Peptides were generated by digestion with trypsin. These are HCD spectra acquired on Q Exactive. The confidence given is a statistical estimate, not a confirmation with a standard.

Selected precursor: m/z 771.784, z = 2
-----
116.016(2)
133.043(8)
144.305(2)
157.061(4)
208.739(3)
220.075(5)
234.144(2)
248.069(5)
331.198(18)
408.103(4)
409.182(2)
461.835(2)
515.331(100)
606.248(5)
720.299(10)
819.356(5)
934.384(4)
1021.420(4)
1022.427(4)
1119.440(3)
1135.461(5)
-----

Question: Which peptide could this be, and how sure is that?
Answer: C(cam)SC(cam)NSDVNC(cam)DPSK
Est. probability: 99%

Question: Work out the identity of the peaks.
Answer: y(3)+ = 331.198; y(6)+ = 720.299; a(1)+ = 133.043; b(2)+ = 248.069; a(2)+ = 220.075; y(7)+ = 819.356; y(5)+ = 606.248; y(10)+ = 1135.461; y(9)+ isotope = 1022.427; b(3)+ = 408.103; y(8)+ = 934.384; y(9)+ = 1021.420; y(2)+ = 234.144